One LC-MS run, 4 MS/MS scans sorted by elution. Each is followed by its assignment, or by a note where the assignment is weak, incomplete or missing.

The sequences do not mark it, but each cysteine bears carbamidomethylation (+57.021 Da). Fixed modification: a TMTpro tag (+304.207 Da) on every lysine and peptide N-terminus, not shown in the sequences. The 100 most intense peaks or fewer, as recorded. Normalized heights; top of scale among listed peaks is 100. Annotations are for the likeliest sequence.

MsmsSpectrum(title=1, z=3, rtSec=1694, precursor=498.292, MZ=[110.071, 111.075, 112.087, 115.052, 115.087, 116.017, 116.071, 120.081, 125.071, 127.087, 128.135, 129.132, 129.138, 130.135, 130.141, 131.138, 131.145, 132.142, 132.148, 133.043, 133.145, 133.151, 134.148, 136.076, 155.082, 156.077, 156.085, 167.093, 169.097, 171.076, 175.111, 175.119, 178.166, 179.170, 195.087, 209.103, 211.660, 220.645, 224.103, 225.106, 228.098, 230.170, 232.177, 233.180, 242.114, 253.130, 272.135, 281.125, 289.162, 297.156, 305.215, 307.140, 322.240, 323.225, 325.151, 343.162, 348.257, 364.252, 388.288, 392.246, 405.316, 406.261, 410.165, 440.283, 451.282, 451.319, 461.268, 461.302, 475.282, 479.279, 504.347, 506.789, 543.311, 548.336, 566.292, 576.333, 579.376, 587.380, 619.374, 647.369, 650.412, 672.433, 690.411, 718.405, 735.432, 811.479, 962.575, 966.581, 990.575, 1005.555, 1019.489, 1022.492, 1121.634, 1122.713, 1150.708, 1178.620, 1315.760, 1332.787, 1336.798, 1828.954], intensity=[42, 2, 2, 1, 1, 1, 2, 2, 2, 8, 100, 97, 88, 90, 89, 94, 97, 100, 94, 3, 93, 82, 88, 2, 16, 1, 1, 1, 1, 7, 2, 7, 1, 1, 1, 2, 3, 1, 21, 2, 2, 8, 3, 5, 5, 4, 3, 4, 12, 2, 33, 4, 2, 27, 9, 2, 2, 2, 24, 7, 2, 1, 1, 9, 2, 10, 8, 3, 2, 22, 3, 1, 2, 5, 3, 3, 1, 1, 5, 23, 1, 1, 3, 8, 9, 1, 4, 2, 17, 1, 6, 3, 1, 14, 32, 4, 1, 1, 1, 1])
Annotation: no ion series assigned
Assignment: no confident match

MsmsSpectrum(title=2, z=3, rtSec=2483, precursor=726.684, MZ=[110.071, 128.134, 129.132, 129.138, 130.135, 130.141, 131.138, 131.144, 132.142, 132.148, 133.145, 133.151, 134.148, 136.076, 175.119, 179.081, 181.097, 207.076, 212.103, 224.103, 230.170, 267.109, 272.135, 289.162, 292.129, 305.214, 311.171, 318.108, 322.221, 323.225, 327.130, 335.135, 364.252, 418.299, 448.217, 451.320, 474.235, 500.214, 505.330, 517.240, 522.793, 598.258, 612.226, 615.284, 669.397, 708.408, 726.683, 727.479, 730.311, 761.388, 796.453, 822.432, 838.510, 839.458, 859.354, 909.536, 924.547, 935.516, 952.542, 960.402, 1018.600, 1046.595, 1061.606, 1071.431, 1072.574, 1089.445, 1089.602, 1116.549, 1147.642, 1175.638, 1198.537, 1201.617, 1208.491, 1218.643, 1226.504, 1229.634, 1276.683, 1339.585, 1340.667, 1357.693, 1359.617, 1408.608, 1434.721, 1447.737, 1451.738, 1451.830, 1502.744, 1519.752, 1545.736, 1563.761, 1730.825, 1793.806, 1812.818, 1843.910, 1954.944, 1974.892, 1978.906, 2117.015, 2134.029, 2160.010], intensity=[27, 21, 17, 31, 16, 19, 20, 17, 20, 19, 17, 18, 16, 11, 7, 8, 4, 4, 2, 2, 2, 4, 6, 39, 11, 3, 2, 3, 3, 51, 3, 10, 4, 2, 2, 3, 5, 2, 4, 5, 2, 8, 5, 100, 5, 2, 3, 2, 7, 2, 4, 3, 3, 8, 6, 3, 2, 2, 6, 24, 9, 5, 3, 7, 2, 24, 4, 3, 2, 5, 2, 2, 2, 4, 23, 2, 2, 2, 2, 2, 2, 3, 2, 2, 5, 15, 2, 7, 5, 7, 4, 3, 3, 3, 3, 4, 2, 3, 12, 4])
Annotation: no ion series assigned
Assignment: unidentified

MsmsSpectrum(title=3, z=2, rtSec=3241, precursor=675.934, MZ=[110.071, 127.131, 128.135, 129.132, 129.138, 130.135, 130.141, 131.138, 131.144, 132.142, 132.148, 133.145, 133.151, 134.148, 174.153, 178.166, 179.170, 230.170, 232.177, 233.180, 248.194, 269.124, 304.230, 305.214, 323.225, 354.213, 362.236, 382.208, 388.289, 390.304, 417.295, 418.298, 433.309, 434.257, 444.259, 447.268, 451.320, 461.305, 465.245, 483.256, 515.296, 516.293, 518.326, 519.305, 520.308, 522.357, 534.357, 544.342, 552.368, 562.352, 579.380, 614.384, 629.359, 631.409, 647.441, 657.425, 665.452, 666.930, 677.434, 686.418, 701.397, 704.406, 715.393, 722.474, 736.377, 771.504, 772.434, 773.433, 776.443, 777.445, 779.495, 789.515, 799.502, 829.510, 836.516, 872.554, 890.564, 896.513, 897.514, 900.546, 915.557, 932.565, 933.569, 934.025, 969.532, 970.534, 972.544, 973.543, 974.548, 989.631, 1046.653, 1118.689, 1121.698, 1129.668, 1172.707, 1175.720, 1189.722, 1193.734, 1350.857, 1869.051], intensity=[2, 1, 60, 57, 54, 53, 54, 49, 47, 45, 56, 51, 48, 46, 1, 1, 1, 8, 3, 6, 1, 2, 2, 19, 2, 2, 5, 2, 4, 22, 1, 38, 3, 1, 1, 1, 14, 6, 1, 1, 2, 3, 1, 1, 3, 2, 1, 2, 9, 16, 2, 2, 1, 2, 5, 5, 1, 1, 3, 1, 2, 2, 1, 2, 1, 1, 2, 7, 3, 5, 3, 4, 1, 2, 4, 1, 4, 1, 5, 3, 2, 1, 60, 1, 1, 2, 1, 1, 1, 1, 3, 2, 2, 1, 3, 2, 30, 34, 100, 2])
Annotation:
y1	451.32
y2	522.36
y3	579.38
y5	789.52
y6	890.56
y7	989.63
b1	362.24
b2	461.31
b3	562.35
b6	829.51
b7	900.55
y6-H2O	872.55
b3-H2O	544.34
b4-H2O	657.43
a2	433.31
a3	534.36
precursor-H2O++	666.93
precursor	1350.86
intact tag	305.21
reporter	127.13
reporter	128.14
reporter	129.13
reporter	129.14
reporter	130.14
reporter	130.14
reporter	131.14
reporter	131.14
reporter	132.14
reporter	132.15
reporter	133.15
reporter	133.15
reporter	134.15
Assignment: GVTLPGAK
P(correct): 0.85
Modified residues: only the fixed ones | Backbone bonds with an ion: 6 of 7 | Protein's organism: Rattus norvegicus | Residues whose order the peaks leave open: L4-P5

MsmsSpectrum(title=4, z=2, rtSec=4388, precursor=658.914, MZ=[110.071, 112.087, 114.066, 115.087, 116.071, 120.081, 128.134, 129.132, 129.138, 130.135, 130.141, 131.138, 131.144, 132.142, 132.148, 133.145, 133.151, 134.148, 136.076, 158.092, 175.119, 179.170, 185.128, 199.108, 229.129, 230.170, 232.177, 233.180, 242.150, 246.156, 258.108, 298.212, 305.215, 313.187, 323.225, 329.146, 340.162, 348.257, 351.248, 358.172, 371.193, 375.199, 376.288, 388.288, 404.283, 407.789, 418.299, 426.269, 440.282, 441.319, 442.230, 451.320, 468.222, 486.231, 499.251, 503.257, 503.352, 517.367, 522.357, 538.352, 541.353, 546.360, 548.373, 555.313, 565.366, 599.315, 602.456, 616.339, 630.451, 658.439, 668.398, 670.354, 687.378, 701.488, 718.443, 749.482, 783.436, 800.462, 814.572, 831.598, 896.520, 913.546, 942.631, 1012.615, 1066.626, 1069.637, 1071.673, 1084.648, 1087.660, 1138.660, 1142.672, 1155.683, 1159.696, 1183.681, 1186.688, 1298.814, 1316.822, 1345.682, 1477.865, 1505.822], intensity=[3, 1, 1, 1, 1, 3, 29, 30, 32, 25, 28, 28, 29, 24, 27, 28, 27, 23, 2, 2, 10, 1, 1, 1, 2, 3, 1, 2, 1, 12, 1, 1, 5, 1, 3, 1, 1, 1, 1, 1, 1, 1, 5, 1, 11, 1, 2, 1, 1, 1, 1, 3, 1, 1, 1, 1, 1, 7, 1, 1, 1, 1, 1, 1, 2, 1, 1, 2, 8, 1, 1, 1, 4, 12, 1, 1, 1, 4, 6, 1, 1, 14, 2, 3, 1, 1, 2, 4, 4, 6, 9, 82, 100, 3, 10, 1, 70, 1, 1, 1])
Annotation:
y1	175.12
y2	246.16
y7	687.38
y8	800.46
y9	913.55
b1	404.28
b2	517.37
b3	630.45
b8	1071.67
y1-NH3	158.09
y2-NH3	229.13
y7-NH3	670.35
y8-NH3	783.44
y9-NH3	896.52
a1	376.29
a3	602.46
precursor	1316.82
R-NH3 immonium	112.09
intact tag	305.22
reporter	128.13
reporter	129.13
reporter	129.14
reporter	130.14
reporter	130.14
reporter	131.14
reporter	131.14
reporter	132.14
reporter	132.15
reporter	133.15
reporter	133.15
reporter	134.15
Assignment: VLLELAGAAR
P(correct): 0.80

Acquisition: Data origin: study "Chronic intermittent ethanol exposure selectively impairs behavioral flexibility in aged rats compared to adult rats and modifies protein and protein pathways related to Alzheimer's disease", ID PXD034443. organism=Rattus norvegicus. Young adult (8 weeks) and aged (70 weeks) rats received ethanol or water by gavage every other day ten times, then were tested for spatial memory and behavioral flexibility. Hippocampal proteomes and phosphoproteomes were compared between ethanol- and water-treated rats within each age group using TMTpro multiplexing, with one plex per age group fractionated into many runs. Sample conditions: material: hippocampus; time: aged (70 weeks old at start); tmt mix: ethanol gavage and water gavage rats; fraction: 15. The peptides result from digestion with trypsin. The data come from Q Exactive HF.